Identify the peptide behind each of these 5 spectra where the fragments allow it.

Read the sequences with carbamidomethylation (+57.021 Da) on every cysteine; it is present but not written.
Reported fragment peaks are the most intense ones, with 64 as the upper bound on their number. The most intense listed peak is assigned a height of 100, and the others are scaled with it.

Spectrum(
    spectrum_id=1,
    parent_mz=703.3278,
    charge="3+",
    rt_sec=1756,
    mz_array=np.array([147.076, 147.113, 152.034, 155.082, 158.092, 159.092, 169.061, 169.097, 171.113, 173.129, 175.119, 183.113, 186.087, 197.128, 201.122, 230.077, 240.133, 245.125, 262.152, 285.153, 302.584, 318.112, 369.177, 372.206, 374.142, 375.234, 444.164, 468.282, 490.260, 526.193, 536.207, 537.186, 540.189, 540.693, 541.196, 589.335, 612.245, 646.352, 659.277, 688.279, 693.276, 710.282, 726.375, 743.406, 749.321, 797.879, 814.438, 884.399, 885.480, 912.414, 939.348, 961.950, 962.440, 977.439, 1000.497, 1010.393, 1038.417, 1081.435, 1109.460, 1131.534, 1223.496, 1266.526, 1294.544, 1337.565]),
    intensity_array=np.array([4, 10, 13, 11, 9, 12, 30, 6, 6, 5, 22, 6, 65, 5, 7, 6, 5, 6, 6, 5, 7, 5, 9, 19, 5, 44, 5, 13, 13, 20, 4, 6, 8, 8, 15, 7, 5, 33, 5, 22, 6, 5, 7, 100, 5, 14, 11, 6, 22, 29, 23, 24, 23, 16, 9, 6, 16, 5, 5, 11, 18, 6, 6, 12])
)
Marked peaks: 175.12 [y1 +R]; 262.15 [y2 +S]; 375.23 [y3 +L]; 490.26 [y4 +D]; 589.34 [y5 +V]; 646.35 [y6 +G]; 743.41 [y7 +P]; 372.21 [y7^2+]; 814.44 [y8 +A]; 885.48 [y9 +A]; 1000.50 [y10 +D]; 1131.53 [y11 +M]; 912.41 [y18^2+]; 961.95 [y19^2+ +V]; 186.09 [b2 +GQ]; 285.15 [b3 +V]; 536.21 [b6 +GGD(na)]; 749.32 [b8 +VN]; 977.44 [b10 +VE]; 1223.50 [b12 +MD]; 1294.54 [b13 +A]; 245.13 [y2-17]; 726.38 [y7-17]; 169.06 [b2-17]; 158.09 [a2]; 155.08 [int PG]; 169.10 [int AP]; 173.13 [int LS-28]; 183.11 [int LS-18]; 201.12 [int LS]; 240.13 [int AAP]; 318.11 [int MDA]; 369.18 [int PGVD]
Candidates:
1. GQVGGDVNVEMDAAPGVDLSR and a sodium ion in place of a proton (+21.982 Da), position not fixed by the fragments, 90%

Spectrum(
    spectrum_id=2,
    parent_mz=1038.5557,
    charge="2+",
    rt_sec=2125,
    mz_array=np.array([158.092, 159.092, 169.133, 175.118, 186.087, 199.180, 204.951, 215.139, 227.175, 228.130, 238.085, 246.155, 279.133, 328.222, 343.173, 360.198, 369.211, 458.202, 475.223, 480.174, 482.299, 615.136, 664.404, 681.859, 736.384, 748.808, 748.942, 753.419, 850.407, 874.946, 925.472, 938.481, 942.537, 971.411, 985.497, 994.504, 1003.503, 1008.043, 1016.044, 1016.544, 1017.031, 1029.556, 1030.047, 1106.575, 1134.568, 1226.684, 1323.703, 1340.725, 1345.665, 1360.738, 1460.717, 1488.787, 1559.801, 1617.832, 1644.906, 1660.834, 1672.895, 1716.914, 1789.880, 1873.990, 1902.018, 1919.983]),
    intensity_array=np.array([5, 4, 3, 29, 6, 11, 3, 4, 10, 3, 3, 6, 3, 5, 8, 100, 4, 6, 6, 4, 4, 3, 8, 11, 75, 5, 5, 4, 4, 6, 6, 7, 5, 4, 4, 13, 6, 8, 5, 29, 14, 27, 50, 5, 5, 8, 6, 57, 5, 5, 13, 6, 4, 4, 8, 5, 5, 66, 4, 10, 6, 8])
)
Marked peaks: 175.12 [y1 +R]; 246.16 [y2 +A]; 360.20 [y3 +N]; 475.22 [y4 +D]; 942.54 [y8]; 1226.68 [y11 +ANV]; 1340.73 [y12 +N]; 874.95 [y16^2+]; 925.47 [y17^2+ +T]; 227.18 [b2 +IL]; 328.22 [b3 +T]; 736.38 [b7]; 1134.57 [b11]; 1360.74 [b13 +LL]; 1488.79 [b14 +Q]; 1716.91 [b16 +ID]; 158.09 [y1-17]; 343.17 [y3-17]; 458.20 [y4-17]; 1323.70 [y12-17]; 1460.72 [y13-17]; 1660.83 [y15-17]; 482.30 [b5-18]; 199.18 [a2]; 1106.58 [a11]; 1029.56 [prec-18^2+]; 1030.05 [prec-17^2+]; 186.09 [int NA]; 215.14 [int LT]
Candidates:
1. ILTATVDNANVLLQIDNAR plus a sodium ion in place of a proton (+21.982 Da), site not determined, 90%

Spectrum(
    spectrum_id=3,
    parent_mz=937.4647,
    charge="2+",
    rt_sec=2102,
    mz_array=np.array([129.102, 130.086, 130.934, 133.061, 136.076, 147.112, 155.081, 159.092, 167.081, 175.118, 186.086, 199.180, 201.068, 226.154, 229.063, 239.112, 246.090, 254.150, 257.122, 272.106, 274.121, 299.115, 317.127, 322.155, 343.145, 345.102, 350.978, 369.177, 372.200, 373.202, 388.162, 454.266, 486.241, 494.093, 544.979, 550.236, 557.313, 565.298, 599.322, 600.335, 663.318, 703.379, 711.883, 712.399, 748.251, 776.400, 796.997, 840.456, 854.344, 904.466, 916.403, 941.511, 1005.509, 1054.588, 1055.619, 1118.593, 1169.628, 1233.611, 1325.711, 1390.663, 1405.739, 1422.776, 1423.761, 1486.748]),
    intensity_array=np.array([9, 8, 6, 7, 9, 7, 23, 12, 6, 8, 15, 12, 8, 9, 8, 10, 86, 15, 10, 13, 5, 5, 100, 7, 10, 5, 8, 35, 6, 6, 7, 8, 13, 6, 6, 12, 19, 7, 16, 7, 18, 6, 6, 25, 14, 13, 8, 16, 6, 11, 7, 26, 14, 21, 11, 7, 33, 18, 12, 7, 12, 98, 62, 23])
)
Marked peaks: 175.12 [y1 +R]; 322.16 [y2 +M(ox)]; 550.24 [y4 +NN]; 663.32 [y5 +L]; 776.40 [y6 +L]; 904.47 [y7 +Q]; 1005.51 [y8 +T]; 1118.59 [y9 +L]; 1233.61 [y10 +D]; 1486.75 [y13 +PGV]; 246.09 [b2 +MN]; 317.13 [b3 +A]; 388.16 [b4 +A]; 372.20 [y3-64]; 486.24 [y4-64]; 599.32 [y5-64]; 941.51 [y8-64]; 1054.59 [y9-64]; 1169.63 [y10-64]; 1325.71 [y12-64]; 229.06 [b2-17]; 299.12 [b3-18]; 254.15 [int PGV]; 257.12 [int NAA]; 369.18 [int PGVD]
Candidates:
1. MNAAPGVDLTQLLNNM(ox)R, 99%

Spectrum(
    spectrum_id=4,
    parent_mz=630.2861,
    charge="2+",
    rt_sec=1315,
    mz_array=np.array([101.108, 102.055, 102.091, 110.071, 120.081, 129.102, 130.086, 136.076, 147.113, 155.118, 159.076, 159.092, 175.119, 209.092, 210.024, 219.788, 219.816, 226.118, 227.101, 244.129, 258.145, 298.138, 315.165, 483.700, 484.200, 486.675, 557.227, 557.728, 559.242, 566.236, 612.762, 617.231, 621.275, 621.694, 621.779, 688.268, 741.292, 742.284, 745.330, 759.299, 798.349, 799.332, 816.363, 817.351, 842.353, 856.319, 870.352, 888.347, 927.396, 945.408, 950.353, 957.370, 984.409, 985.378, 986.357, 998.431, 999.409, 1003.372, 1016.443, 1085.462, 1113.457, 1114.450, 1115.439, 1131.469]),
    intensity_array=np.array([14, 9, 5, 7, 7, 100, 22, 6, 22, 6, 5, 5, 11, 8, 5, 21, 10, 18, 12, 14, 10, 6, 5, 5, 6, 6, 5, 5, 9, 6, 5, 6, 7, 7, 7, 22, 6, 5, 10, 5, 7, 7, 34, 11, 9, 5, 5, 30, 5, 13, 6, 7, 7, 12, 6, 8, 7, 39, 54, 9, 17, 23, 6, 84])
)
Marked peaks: none made
Candidates: not identified

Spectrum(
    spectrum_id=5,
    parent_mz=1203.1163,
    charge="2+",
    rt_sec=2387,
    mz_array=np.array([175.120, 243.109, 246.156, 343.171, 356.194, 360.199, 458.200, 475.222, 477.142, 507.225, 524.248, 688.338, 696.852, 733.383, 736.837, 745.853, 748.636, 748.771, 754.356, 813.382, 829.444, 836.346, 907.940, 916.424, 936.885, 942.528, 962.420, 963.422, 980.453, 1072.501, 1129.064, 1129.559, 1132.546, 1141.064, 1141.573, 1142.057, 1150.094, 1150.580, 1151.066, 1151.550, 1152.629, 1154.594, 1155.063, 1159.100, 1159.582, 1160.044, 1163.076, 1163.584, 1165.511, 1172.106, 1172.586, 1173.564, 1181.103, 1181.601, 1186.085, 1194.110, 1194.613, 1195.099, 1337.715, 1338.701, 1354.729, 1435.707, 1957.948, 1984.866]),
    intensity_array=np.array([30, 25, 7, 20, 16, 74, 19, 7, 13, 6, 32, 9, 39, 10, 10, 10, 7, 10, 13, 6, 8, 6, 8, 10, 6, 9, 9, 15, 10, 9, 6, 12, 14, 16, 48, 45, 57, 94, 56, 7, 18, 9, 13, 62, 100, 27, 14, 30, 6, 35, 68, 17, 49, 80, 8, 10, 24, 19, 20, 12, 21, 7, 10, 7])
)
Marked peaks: 175.12 [y1 +R]; 246.16 [y2 +A]; 360.20 [y3 +N]; 475.22 [y4 +D]; 829.44 [y7 +LQI]; 942.53 [y8 +L]; 1354.73 [y12]; 754.36 [y13^2+ +D(k)]; 243.11 [b2 +NQ]; 356.19 [b3 +I]; 1165.51 [b10]; 343.17 [y3-17]; 458.20 [y4-17]; 1152.63 [y10-17]; 1337.72 [y12-17]; 745.85 [y13-17^2+]; 1194.11 [prec-18^2+]; 1194.61 [prec-17^2+]
Candidates:
1. NQILNLTTDNANILLQIDNAR, carrying a potassium ion in place of a proton (+37.956 Da) at an undetermined site, 90%

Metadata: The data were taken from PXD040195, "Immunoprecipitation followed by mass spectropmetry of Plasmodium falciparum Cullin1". The sample was prepared from Plasmodium falciparum 3D7. Saponin-isolated parasites lysed in NP-40 buffer; GFP-Trap immunoprecipitation; SDS elution, short SDS-PAGE stacking, in-gel trypsin digestion; LC-MS/MS on Q Exactive HF with HCD fragmentation. Peptides were generated by digestion with trypsin. The spectra come from Q Exactive HF, and fragmentation was by HCD.